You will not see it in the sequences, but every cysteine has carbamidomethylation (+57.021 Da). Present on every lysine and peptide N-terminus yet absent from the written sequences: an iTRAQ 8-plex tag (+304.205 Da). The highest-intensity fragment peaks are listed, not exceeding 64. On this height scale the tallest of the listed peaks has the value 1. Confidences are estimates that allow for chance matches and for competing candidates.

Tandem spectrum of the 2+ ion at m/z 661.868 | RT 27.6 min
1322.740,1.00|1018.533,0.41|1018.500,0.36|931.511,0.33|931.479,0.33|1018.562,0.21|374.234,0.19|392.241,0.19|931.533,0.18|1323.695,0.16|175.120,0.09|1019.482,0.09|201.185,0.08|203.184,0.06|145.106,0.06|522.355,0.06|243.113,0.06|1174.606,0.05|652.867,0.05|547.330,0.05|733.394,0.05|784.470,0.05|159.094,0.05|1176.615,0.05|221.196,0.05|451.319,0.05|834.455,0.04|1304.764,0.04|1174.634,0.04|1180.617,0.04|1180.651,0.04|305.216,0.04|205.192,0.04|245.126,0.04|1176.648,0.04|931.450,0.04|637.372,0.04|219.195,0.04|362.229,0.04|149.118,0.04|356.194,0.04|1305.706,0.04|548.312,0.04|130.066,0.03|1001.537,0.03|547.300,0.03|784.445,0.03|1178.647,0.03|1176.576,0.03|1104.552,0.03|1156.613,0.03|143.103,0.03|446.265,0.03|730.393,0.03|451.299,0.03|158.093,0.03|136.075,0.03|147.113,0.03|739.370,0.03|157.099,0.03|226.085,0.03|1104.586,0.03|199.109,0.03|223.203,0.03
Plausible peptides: {"SPTWTALSR": 0.99}
Modifications: only the fixed ones | Molecular formula: C52[13C]7H95N16[15N]O17 | Bonds covered: 6 of 8 | From protein: Sodium/potassium-transporting ATPase subunit alpha (ATP1A2, A0ABI7WVX8) | Precursor neutral mass: 1321.721 Da
Peak assignments: 175.120 is y1; 446.265 is y4; 547.330 is y5; 733.394 is y6; 834.455 is y7; 931.511 is y8; 392.241 is b1; 158.093 is y1-NH3; 245.126 is y2-NH3; 652.867 is precursor-H2O 2+; 1322.740 is precursor; 159.094 is imm. W; 305.216 is whole tag

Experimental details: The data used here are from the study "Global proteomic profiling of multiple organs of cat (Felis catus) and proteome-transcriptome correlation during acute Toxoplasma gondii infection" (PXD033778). Source organism: Felis catus. Sample details: time: 7 days post-infection. Digestion of the proteins employed trypsin. Instrument = TripleTOF 5600.